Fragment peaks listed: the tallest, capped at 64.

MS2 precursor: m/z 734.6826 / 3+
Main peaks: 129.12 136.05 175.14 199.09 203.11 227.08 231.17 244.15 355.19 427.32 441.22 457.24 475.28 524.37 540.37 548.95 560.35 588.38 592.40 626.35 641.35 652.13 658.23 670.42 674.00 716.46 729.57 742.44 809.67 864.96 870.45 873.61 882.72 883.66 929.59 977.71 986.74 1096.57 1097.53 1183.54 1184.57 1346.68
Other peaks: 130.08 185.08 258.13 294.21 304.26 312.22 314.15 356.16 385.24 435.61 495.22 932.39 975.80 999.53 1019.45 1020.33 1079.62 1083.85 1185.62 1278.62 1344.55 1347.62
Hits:
  TEPEQGTLYSPEQTSLHER (0.99)
PTMs: none
Precursor error: +1.1 ppm
Backbone bonds with an ion: 13 of 18
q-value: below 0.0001
From protein: Plakophilin-4 (Pkp4, Q3UIX3)
Protein's organism: Mus musculus
Observed mass: 2201.026 Da
Residues the ladder does not order: T1-E2, P3-E4, G6-L8, S15-L16
Peak assignments:
m/z 136.05: imm. Y
m/z 175.14: y1
m/z 203.11: a2
m/z 231.17: b2
m/z 304.26: y2
m/z 441.22: y3
m/z 457.24: b4
m/z 548.95: y9 2+
m/z 592.40: y10 2+
m/z 641.35: y5
m/z 658.23: y17 3+ or b12-H2O 2+
m/z 674.00: y11 2+
m/z 742.44: y6
m/z 809.67: y14 2+
m/z 870.45: y7
m/z 873.61: y15 2+
m/z 977.71: y17-H2O 2+
m/z 986.74: y17 2+
m/z 999.53: y8
m/z 1019.45: b9
m/z 1079.62: y9-NH3
m/z 1096.57: y9
m/z 1097.53: y9 iso1
m/z 1183.54: y10
m/z 1184.57: y10 iso1
m/z 1346.68: y11
m/z 1347.62: y11 iso1

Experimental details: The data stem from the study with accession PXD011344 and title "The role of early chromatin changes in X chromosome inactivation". In terms of species, the sample is from Mus musculus. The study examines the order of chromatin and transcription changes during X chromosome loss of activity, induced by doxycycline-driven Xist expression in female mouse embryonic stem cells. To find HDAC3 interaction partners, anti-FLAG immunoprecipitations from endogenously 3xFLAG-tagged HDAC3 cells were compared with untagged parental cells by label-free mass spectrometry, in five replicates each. The peptides come from proteins digested with trypsin. Mass spectrometer Orbitrap Fusion, fragmentation HCD. Fragment m/z values are accurate only to about 0.5.